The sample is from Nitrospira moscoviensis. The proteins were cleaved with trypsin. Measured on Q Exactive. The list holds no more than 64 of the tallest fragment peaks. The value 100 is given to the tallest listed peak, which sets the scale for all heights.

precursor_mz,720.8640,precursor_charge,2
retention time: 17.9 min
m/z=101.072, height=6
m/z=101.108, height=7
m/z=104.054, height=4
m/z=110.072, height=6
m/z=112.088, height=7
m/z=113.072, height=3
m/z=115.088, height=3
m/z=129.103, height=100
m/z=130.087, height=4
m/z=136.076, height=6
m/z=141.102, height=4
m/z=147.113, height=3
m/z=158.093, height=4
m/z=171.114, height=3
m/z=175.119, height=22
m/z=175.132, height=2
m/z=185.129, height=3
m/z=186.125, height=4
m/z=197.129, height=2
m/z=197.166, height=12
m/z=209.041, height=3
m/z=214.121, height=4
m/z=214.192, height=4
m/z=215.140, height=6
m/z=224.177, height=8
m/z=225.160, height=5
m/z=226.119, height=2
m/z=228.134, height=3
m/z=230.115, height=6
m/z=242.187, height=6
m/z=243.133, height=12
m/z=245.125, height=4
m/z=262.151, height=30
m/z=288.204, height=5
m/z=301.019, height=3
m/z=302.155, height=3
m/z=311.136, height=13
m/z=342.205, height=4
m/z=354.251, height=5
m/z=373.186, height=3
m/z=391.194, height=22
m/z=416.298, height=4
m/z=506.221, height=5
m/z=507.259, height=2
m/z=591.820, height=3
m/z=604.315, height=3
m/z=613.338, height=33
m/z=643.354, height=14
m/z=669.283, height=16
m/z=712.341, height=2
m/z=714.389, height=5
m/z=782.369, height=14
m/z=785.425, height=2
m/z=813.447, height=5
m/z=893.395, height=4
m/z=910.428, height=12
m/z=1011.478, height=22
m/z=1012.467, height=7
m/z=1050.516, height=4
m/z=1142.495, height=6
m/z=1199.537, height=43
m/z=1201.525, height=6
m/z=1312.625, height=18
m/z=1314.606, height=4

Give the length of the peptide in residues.
Number of residues: 12.

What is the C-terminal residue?
Arginine, R.

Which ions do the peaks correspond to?
175.12 [y1] | 262.15 [y2] | 391.19 [y3] | 506.22 [y4] | 669.28 [y5] | 782.37 [y6] | 910.43 [y7] | 1011.48 [y8] | 1199.54 [y10] | 1312.63 [y11] | 242.19 [b2] | 158.09 [y1-17] | 245.13 [y2-17] | 373.19 [y3-18] | 893.40 [y7-17] | 224.18 [b2-18] | 225.16 [b2-17] | 101.11 [a1] | 214.19 [a2] | 171.11 [internal-LG] | 230.12 [internal-TQ] | 302.16 [internal-LGM] | 101.07 [imm(Q)] | 104.05 [imm(M)] | 112.09 [imm(R-17)] | 136.08 [imm(Y)]

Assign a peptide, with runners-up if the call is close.
KLGMTQIYDESR
Estimated probability: 0.99

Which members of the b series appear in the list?
b2.

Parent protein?
Large ribosomal subunit protein uL3 (rplC, A0A0K2G9U3), residues 9 to 20.

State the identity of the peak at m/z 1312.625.
That's y11 at m/z 1312.625, in other words the last 11 residues (LGMTQIYDESR), charge 1+.

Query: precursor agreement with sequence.
The error is +3.9 ppm, given a calculated m/z of 720.8612.